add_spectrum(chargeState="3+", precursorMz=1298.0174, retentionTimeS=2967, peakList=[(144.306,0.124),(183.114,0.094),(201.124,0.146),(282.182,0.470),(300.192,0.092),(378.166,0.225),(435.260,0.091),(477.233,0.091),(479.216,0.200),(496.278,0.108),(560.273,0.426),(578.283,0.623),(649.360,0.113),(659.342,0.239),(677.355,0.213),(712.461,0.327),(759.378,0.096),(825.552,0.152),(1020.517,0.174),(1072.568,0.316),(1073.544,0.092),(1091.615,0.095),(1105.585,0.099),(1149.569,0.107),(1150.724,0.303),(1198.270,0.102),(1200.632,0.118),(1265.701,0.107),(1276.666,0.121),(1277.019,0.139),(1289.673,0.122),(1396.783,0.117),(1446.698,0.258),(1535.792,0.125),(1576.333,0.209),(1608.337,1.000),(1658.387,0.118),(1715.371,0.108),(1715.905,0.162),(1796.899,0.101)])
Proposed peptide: VTVYDVPANDLIAKLAEKLKEM[Oxidation]GVEEPEWTNFVK [low]
Precursor neutral mass: 3891.030 Da
Annotation: 183.114 (b2-H2O), 201.124 (b2), 282.182 (b3-H2O), 300.192 (b3), 378.166 (int. VYD), 477.233 (int. VYDV), 479.216 (int. TVYD), 560.273 (b5-H2O), 578.283 (b5), 649.360 (a6), 659.342 (b6-H2O), 677.355 (b6), 1020.517 (y8), 1091.615 (b20++), 1149.569 (y9), 1576.333 (y28-CH4SO++), 1608.337 (y28++), 1715.371 (y30++), 1796.899 (y31++)
Likely interfering peptide: TAIEMNVVDKVMDPIDIPLEIIK (2+, m/z 1298.71): 712.461 (y6), 1200.632 (b11), 1396.783 (y12), 1446.698 (b13)

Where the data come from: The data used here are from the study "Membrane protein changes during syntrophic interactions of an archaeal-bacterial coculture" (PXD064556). Species in the dataset: Nitratidesulfovibrio vulgaris str. Hildenborough and Methanococcus maripaludis S2. The proteins had been digested by trypsin. Acquisition details: instrument Orbitrap Exploris 480, fragmentation HCD.